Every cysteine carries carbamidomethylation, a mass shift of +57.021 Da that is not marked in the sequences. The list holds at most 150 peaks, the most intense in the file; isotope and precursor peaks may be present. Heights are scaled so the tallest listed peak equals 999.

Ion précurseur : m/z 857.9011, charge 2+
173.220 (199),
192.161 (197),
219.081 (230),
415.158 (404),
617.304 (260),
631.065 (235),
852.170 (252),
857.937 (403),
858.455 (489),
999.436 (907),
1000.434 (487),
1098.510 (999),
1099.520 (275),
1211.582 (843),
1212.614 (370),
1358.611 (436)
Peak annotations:
219.081: int(AM(+15.99))
415.158: y4
617.304: b6
999.436: y9
1000.434: y9 iso1
1098.510: y10
1099.520: y10 iso1
1211.582: y11
1358.611: y12
Proposed sequence: GDLAM(+15.99)LVDENLIHGSD
Conf.: 90%
Also possible: nothing close
PTMs: oxidation on M5
Formula: C71H115N19O28S
Calculated monoisotopic mass: 1713.7880 Da
Precursor error: -0.2 ppm
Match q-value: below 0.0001
Source protein: Nucleoside diphosphate kinase (ndk, A0A0D8FYY3)
Residues: 104-119
Observed mass: 1713.788 Da
Specificity: one end was not made by the enzyme

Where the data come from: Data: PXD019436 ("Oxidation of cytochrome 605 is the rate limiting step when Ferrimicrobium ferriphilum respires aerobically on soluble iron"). This sample is of Ferrimicrobium acidiphilum DSM 19497 origin. Sample conditions: strain: DSM 19497; material: cells. Protein digestion was performed with trypsin. Mass spectrometer Orbitrap Fusion, fragmentation HCD.